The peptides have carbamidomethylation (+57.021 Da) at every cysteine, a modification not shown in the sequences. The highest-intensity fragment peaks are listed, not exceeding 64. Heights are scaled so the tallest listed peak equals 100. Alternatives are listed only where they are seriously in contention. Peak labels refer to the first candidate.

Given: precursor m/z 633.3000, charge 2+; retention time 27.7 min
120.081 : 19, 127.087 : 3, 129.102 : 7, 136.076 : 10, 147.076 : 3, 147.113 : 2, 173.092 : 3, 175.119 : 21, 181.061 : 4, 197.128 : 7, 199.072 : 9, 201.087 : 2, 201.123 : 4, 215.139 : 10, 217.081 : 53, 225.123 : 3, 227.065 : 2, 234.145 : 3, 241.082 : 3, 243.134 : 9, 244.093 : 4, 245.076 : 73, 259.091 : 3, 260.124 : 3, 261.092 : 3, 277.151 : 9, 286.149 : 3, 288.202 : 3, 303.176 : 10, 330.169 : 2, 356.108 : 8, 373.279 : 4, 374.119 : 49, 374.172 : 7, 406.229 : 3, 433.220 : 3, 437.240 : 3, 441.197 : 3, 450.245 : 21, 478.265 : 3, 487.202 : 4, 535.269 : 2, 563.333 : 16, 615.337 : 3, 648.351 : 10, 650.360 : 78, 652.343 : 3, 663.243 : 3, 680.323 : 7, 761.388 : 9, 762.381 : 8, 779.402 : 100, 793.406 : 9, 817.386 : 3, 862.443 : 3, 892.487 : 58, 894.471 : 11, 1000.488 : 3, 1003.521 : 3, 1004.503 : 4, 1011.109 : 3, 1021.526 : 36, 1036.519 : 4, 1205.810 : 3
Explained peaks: 175.119 [y1]; 303.176 [y2]; 450.245 [y3]; 563.333 [y4]; 650.360 [y5]; 779.402 [y6]; 892.487 [y7]; 1021.526 [y8]; 245.076 [b2]; 374.119 [b3]; 487.202 [b4]; 286.149 [y2-NH3]; 433.220 [y3-NH3]; 761.388 [y6-H2O]; 762.381 [y6-NH3]; 1003.521 [y8-H2O]; 1004.503 [y8-NH3]; 227.065 [b2-H2O]; 356.108 [b3-H2O]; 217.081 [a2]; 201.123 [internal SL]; 215.139 [internal Q[Deamidated]L-CO]; 241.082 [internal EQ[Deamidated]-H2O]; 243.134 [internal Q[Deamidated]L]; 259.091 [internal EQ[Deamidated]]; 120.081 [imm F]
Interpretation: DEQ[Deamidated]LESLFQR (0.90)
Mods: deamidation on Q3 | Elemental formula: C54H84N14O21 | Share of listed intensity explained: 78% | Bonds covered: 8 of 9 | Protein match: Eukaryotic translation initiation factor 2 subunit 1 (EIF2S1, P05198) | Protein positions: 124-133 | Organism: Homo sapiens | Observed mass: 1264.585 Da

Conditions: This one is from Homo sapiens. Sample details: run type: fraction series; strain: HEK293; material: cells; fraction: 04. enzyme=trypsin. Ions fragmented via HCD.